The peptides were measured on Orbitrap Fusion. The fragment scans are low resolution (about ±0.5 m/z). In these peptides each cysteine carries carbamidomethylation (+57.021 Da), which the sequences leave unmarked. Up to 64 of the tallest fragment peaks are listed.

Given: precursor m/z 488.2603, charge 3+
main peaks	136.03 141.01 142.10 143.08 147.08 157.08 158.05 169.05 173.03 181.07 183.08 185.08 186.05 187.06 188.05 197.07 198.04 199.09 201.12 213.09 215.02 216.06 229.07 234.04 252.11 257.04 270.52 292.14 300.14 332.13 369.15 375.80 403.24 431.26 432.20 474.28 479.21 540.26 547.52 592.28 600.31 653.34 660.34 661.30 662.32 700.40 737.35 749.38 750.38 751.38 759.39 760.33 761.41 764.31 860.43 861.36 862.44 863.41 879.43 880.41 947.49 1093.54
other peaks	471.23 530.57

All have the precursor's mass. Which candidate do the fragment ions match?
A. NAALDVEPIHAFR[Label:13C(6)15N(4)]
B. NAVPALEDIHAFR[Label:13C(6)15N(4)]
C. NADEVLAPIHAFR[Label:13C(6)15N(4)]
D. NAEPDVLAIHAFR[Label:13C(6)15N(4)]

The answer is A, NAALDVEPIHAFR[Label:13C(6)15N(4)]. Series b and y, matched ions: 14 for A, 8 for B, 10 for C and 8 for D.

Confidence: 99%
Explained peaks:
185.08: y1
332.13: y2
403.24: y3
540.26: y4
653.34: y5
750.38: y6
375.80: y6^2
879.43: y7
1093.54: y9
547.52: y9^2
257.04: b3
169.05: b2-NH3
158.05: a2
229.07: a3
751.38: y6 iso1
880.41: y7 iso1